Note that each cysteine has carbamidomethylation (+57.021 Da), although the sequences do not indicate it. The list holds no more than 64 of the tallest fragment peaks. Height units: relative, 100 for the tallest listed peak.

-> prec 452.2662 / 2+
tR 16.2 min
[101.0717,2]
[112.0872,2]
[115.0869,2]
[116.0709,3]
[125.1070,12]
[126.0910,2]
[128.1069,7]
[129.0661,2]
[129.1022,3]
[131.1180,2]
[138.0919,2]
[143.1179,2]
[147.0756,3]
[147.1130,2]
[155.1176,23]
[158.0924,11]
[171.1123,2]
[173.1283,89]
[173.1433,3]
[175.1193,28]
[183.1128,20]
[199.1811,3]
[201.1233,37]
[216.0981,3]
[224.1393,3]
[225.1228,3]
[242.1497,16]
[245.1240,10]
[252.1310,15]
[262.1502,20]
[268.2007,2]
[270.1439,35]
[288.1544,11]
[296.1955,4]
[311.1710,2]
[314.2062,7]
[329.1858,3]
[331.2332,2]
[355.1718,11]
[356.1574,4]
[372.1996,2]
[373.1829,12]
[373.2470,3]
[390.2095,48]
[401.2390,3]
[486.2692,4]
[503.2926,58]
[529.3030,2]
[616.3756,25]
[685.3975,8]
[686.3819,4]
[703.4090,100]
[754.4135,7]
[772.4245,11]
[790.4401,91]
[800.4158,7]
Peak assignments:
175.12: y1
390.21: y3
503.29: y4
703.41: y6
790.44: y7
201.12: b2
314.21: b3
401.24: b4
158.09: y1-17
372.20: y3-18
373.18: y3-17
486.27: y4-17
685.40: y6-18
686.38: y6-17
772.42: y7-18
183.11: b2-18
296.20: b3-18
173.13: a2
373.25: a4
216.10: SQ internal
270.14: SLS-18 internal
288.15: SLS internal
101.07: immonium Q
112.09: immonium R-17
Proposed sequence: LSLSLSQR, 85%; alternatively LSLSLQSR, 10%
Two adjacent residues could be the other way round.
Mods: none
Calculated monoisotopic mass: 902.5185 Da
Cleavages seen: 6 of 7
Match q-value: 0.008
Observed mass: 902.518 Da
Order taken from the database: S6-Q7

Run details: Proteolytic enzyme: trypsin. The spectra come from Q Exactive HF, and fragmentation was by HCD.